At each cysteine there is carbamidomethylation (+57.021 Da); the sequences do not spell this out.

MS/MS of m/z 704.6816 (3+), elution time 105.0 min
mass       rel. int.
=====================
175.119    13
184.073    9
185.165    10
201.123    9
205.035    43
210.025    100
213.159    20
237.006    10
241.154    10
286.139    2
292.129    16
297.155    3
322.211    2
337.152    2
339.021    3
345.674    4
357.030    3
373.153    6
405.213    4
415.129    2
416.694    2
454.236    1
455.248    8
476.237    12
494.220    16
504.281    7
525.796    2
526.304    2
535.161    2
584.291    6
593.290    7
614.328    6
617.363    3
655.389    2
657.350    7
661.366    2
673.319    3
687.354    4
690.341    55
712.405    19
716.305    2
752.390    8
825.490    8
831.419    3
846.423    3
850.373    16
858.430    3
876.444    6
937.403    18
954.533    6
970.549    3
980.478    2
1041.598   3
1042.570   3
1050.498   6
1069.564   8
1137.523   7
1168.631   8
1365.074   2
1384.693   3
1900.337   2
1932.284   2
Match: VIYQIGDSVSLSCPVGMMR (99%)
Monoisotopic mass: 2111.0214 Da; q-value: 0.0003; From protein: Complement component C7 (c7b, A0A1S3LH18)
Ions assigned: y1 (175.119), a2 (185.165), b2 (213.159), int. IGD (286.139), y6^2 (345.674), int. IYQ (405.213), y4 (494.220), b4 (504.281), y5 (593.290), b5 (617.363), y6-NH3 (673.319), y6 (690.341), y7 (850.373), b8-H2O (858.430), b8 (876.444), y8 (937.403), y10 (1137.523)

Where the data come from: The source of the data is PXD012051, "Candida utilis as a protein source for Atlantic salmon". The sample derives from Salmo salar. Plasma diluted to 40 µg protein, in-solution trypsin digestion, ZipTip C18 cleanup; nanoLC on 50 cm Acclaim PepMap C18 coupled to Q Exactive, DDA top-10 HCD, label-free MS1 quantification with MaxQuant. Conditions of this sample: material: blood plasma. Cleavage enzyme: trypsin. Acquired on Q Exactive.